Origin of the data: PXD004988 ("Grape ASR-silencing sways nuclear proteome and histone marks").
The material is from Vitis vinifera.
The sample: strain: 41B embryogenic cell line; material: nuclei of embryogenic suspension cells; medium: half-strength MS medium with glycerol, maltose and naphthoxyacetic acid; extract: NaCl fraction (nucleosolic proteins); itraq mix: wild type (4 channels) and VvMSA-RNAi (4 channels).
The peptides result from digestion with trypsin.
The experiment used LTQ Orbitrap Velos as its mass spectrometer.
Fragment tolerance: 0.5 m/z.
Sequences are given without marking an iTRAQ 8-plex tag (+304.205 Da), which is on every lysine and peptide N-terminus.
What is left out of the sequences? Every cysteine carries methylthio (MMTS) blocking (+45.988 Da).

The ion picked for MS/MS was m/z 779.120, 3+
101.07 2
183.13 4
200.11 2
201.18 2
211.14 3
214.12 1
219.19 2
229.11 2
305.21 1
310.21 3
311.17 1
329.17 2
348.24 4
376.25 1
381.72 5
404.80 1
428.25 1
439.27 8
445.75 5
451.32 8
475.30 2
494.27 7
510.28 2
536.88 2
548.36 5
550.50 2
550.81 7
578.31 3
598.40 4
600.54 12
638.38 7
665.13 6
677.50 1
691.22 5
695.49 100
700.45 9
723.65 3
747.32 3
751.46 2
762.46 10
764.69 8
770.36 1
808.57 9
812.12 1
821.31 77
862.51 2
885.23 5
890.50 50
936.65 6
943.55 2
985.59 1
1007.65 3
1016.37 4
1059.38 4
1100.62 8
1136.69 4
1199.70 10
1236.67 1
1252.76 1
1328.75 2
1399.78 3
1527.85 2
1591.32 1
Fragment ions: 451.32 y1 +K | 598.40 y2 +F | 695.49 y3 +P | 808.57 y4 +I | 936.65 y5 +Q | 1007.65 y6 +A | 1136.69 y7 +E | 723.65 y10^2 +PLV | 376.25 b1 +A | 578.31 b3 +SD | 762.46 b5 +LA | 381.72 b5^2 | 890.50 b6 +Q | 445.75 b6^2 | 494.27 b7^2 +P | 1100.62 b8 +L | 550.81 b8^2 | 1199.70 b9 +V | 600.54 b9^2 | 1328.75 b10 +E | 665.13 b10^2 | 1399.78 b11 +A | 700.45 b11^2 | 1527.85 b12 +Q | 764.69 b12^2 | 821.31 b13^2 +I
Proposed sequence: ASDLAQPLVEAQIPFK
Reliability: 99%
Could also be: none
Mods: only the fixed ones | Elemental formula: C93[13C]14H175N25[15N]2O30 | Calculated monoisotopic mass: 2334.3409 Da | Cleavages seen: 13 of 15 | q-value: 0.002 | Order not shown by the fragments: S2-D3, L4-A5